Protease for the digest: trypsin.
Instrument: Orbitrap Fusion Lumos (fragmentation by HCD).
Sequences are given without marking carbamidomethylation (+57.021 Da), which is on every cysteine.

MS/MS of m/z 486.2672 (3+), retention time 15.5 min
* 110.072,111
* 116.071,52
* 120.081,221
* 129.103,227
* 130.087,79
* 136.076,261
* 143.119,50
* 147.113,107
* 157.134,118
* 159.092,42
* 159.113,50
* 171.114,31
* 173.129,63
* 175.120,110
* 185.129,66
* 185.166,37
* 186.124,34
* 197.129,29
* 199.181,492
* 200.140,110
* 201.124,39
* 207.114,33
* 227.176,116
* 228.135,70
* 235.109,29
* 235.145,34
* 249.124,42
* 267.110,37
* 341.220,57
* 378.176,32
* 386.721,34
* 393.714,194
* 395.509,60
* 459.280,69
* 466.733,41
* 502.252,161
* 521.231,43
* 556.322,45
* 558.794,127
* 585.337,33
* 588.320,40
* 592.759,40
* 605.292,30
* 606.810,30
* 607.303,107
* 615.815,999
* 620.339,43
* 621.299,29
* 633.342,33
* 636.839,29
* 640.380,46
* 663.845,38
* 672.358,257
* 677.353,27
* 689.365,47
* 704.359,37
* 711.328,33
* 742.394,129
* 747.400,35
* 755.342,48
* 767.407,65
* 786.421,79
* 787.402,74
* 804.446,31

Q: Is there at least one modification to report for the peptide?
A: No, nothing to report.

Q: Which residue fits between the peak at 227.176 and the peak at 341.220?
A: Observed 114.044, residue mass 114.043, matched to asparagine (N).

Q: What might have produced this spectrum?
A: IINLATEQDRQR (0.99)

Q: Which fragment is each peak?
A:
175.120	y1
459.280	y3
466.733	y7^2
502.252	y8^2
558.794	y9^2
615.815	y10^2
672.358	y11^2
227.176	b2
341.220	b3
606.810	y10-H2O^2
607.303	y10-NH3^2
663.845	y11-NH3^2
199.181	a2
157.134	LA-CO internal
185.129	LA internal
200.140	IN-CO internal
228.135	IN internal

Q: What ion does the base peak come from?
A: Assignment for m/z 615.815: y10^2, i.e. the last 10 residues (NLATEQDRQR), charge 2+.

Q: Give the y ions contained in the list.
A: y1, y3, y7, y8, y9, y10 and y11.

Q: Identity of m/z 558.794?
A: That's y9^2 at m/z 558.794, in other words the last 9 residues (LATEQDRQR), charge 2+.

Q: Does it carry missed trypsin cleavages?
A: Count: 1. Location: after R10.